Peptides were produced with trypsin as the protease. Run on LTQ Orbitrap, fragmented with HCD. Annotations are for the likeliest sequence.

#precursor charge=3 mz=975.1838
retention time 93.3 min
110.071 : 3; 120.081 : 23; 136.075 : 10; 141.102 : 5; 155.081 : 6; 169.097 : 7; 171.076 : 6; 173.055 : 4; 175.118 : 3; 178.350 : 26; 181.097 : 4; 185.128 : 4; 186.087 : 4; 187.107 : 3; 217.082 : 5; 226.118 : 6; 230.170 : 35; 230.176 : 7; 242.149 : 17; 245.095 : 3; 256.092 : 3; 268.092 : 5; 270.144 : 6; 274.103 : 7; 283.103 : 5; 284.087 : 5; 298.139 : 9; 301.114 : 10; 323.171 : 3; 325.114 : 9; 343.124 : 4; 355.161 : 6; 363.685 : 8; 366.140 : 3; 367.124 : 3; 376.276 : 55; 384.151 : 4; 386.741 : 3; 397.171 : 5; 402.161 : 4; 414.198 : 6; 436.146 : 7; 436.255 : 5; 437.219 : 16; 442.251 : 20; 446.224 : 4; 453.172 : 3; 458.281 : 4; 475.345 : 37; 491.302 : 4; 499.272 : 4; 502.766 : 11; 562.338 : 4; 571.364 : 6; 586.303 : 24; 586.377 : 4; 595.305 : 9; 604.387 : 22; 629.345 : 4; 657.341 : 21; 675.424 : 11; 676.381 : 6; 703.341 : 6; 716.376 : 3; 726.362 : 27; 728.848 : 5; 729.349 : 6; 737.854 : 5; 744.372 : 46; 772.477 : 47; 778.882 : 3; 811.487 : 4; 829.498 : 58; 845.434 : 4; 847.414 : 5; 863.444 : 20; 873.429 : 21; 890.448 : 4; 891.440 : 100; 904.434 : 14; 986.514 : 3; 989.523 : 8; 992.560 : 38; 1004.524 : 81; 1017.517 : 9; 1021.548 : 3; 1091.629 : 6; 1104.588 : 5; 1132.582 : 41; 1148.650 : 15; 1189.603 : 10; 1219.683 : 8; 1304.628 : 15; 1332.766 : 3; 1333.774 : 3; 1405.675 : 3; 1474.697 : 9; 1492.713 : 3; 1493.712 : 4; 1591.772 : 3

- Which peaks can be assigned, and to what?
  376.276 = y_1; 475.345 = y_2; 604.387 = y_3; 675.424 = y_4; 772.477 = y_5; 386.741 = y_5++; 829.498 = y_6; 992.560 = y_7; 1091.629 = y_8; 1148.650 = y_9; 1219.683 = y_10; 1332.766 = y_11; 442.251 = b_2; 499.272 = b_3; 586.303 = b_4; 657.341 = b_5; 744.372 = b_6; 891.440 = b_7; 1004.524 = b_8; 1132.582 = b_9; 1189.603 = b_10; 1304.628 = b_11; 1405.675 = b_12; 1492.713 = b_13; 1591.772 = b_14; 586.377 = y_3-H2O; 811.487 = y_6-H2O; 726.362 = b_6-H2O; 873.429 = b_7-H2O; 986.514 = b_8-H2O; 1474.697 = b_13-H2O; 629.345 = a_5; 716.376 = a_6; 863.444 = a_7; 1104.588 = a_9; 141.102 = PA-CO internal; 155.081 = GP internal; 169.097 = PA internal; 173.055 = DG internal; 185.128 = LA internal; 186.087 = QG internal; 187.107 = SV internal; 217.082 = DT internal; 226.118 = GPA internal; 242.149 = LQ internal; 256.092 = GDT-H2O internal; 274.103 = GDT internal; 298.139 = PAE internal; 301.114 = QGD internal; 355.161 = GPAE internal; 402.161 = QGDT internal; 414.198 = LQGD internal; 120.081 = imm F; 136.075 = imm Y; 230.170 = cleaved tag; 1333.774 = y_11 13C; 1493.712 = b_13 13C

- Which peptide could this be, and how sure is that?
  (tmt)-PDGSASFLQGDTSVLAGVYGPAEVK(tmt)
P(correct): 0.99
Close rivals: nothing close

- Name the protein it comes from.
  Exosome complex component RRP46 (EXOSC5, Q9NQT4, Homo sapiens), residues 41 to 65; the same sequence is also encoded elsewhere (other genes: 1).

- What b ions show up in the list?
  b2, b3, b4, b5, b6, b7, b8, b9, b10, b11, b12, b13 and b14.

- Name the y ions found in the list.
  y1, y2, y3, y4, y5, y6, y7, y8, y9, y10 and y11.